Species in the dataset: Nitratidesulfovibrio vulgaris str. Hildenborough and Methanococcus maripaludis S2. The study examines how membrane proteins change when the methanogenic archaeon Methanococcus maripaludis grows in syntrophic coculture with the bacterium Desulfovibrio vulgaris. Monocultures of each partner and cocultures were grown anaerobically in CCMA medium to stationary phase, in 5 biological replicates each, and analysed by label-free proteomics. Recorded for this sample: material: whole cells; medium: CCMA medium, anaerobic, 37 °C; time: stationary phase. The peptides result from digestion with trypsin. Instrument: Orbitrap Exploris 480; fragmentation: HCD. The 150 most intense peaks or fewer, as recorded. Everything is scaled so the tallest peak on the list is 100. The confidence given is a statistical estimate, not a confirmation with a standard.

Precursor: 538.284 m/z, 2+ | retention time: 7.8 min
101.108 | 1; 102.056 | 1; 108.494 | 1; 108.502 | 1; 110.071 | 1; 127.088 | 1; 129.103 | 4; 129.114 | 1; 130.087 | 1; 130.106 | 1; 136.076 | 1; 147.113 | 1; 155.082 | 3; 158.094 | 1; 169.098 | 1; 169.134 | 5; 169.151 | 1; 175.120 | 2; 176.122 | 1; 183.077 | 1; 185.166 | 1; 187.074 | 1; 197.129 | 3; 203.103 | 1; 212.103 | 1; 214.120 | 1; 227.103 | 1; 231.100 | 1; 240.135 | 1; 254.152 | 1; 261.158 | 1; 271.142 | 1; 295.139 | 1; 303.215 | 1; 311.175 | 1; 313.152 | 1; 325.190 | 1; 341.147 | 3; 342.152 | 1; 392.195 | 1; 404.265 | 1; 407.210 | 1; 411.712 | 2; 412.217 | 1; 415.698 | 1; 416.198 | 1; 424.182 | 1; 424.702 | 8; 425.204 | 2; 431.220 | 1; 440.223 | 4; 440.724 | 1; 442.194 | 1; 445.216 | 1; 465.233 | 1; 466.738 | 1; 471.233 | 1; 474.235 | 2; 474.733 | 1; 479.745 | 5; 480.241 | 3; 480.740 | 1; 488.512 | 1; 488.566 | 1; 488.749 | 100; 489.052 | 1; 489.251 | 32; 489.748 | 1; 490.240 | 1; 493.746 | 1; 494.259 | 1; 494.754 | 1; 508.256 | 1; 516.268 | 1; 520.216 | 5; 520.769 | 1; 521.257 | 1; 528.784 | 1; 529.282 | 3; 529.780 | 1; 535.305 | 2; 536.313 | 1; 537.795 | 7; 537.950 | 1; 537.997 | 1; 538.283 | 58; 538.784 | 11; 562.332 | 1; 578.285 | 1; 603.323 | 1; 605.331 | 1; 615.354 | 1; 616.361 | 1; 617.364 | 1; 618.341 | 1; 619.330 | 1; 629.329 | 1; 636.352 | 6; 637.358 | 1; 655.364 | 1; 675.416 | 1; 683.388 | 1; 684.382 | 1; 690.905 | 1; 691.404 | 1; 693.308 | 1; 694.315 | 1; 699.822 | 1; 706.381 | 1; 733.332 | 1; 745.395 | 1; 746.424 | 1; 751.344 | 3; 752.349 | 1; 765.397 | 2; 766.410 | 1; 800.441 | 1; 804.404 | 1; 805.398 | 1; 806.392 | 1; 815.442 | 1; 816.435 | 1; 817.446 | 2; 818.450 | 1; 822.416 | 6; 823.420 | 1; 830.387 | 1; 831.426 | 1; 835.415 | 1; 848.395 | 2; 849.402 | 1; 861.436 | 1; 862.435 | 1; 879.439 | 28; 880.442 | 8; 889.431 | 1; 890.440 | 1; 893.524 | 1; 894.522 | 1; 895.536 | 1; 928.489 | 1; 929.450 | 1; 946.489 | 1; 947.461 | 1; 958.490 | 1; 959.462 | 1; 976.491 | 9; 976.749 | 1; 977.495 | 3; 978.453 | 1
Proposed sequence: VPGGETMTRK, 99%
Modified residues: none; Molecular formula: C44H78N14O15S; Share of listed intensity explained: 80%; Source protein: Aspartate--tRNA(Asp/Asn) ligase (aspS, Q725Q7); Position in protein: 344-353; Organism: Nitratidesulfovibrio vulgaris
Ions assigned: 101.11 [imm K] | 102.06 [imm E] | 127.09 [internal PG-CO] | 129.10 [y(1)-H2O] | 129.11 [imm R] | 130.09 [y(1)-NH3] | 130.11 [y(1)-H2O 13C] | 147.11 [y(1)] | 155.08 [internal PG] | 169.13 [a(2)] | 187.07 [internal GE] | 197.13 [b(2)] | 203.10 [internal ET-CO] | 212.10 [internal PGG] | 231.10 [internal ET] | 254.15 [b(3)] | 303.22 [y(2)] | 311.18 [b(4)] | 341.15 [internal PGGE] | 342.15 [internal PGGE 13C] | 404.27 [y(3)] | 411.71 [y(7)++] | 412.22 [y(7)++ 13C] | 431.22 [y(8)-H2O++] | 440.22 [y(8)++] | 440.72 [y(8)++ 13C] | 442.19 [internal PGGET] | 465.23 [b(9)++] | 479.75 [y(9)-H2O++] | 488.75 [y(9)++] | 489.25 [y(9)++ 13C] | 529.28 [precursor-H2O++] | 529.78 [precursor-H2O++ 13C] | 535.31 [y(4)] | 536.31 [y(4) 13C] | 538.28 [precursor++] | 538.78 [precursor++ 13C] | 618.34 [y(5)-H2O] | 619.33 [y(5)-NH3] | 636.35 [y(5)] | 637.36 [y(5) 13C] | 765.40 [y(6)] | 804.40 [y(7)-H2O] | 822.42 [y(7)] | 823.42 [y(7) 13C] | 861.44 [y(8)-H2O] | 879.44 [y(8)] | 880.44 [y(8) 13C] | 929.45 [b(9)] | 958.49 [y(9)-H2O] | 959.46 [y(9)-NH3] | 976.49 [y(9)] | 977.50 [y(9) 13C]